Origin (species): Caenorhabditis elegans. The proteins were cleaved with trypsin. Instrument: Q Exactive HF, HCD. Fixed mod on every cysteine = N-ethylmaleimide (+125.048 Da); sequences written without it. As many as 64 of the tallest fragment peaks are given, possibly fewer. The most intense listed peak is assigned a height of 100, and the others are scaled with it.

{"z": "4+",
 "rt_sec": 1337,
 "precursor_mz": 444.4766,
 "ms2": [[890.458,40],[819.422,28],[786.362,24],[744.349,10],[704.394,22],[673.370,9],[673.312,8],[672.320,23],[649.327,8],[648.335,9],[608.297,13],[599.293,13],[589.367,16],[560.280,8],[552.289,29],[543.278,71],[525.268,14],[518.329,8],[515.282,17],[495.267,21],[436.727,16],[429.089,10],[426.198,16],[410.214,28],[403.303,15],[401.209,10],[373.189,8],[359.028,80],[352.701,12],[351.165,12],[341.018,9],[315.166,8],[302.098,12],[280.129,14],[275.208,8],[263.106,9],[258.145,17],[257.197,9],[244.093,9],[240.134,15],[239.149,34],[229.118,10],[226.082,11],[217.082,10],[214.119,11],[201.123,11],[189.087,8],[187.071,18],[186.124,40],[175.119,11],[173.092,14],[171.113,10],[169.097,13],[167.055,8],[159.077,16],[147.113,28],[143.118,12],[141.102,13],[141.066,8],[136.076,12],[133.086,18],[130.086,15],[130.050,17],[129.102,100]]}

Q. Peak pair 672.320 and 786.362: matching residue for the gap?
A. The gap equals 114.042 and corresponds to asparagine (N), which has a residue mass of 114.043.

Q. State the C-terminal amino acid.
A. K = lysine.

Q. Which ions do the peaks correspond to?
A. 147.113 = y1+ +K | 275.208 = y2+ +K | 403.303 = y3+ +K | 518.329 = y4+ +D | 589.367 = y5+ +A | 704.394 = y6+ +D | 352.701 = y6++ | 819.422 = y7+ +D | 410.214 = y7++ | 890.458 = y8+ +A | 495.267 = y9++ +V | 552.289 = y10++ +N | 258.145 = b2+ +KE | 315.166 = b3+ +G | 543.278 = b5+ +EV | 672.320 = b6+ +E | 786.362 = b7+ +N | 129.102 = y1-H2O+ | 130.086 = y1-NH3+ | 257.197 = y2-H2O+ | 401.209 = y7-H2O++ | 436.727 = y8-H2O++ | 608.297 = y11-NH3++ | 240.134 = b2-H2O+ | 426.198 = b4-H2O+ | 525.268 = b5-H2O+ | 515.282 = a5+ | 143.118 = VA-CO internal | 159.077 = EG-CO internal | 171.113 = VA internal | 186.124 = NV-CO internal | 187.071 = EG internal | 201.123 = EV-CO internal | 214.119 = NV internal | 226.082 = EN-H2O internal | 229.118 = EV internal | 244.093 = EN internal | 302.098 = ADD internal

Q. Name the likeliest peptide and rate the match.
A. KEGEVENVADDADKKK
Certainty: 99%

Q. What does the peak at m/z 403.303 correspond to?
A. m/z 403.303 is identified as y3+, representing the last 3 residues (KKK), charge 1+.

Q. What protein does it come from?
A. Heat shock protein 90 (hsp-90, Q18688), residues 232 to 247.

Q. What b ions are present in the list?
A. b2, b3, b5, b6 and b7.